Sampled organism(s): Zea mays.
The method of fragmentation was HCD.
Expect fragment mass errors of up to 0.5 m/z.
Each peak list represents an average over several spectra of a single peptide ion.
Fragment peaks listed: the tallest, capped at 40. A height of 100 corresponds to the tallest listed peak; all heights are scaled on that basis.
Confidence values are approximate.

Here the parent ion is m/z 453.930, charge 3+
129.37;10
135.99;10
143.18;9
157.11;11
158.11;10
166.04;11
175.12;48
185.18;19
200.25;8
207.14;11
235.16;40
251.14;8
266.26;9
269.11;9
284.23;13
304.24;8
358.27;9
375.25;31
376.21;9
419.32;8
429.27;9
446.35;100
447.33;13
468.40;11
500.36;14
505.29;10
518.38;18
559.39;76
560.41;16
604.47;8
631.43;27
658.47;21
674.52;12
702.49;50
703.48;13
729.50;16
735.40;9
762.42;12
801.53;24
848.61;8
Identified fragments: 175.12 y1+, 375.25 y3+, 446.35 y4+, 559.39 y5+, 658.47 y6+, 729.50 y7+, 235.16 b2+, 419.32 b4+, 518.38 b5+, 631.43 b6+, 702.49 b7+, 801.53 b8+, 358.27 y3-NH3+, 429.27 y4-NH3+, 500.36 b5-H2O+, 207.14 a2+, 376.21 y3+ iso1, 447.33 y4+ iso1, 560.41 y5+ iso1, 703.48 b7+ iso1
Best match: PHPSVLAVIAAER
Reliability: near certain, 99%
PTMs: none
Intensity explained: 73%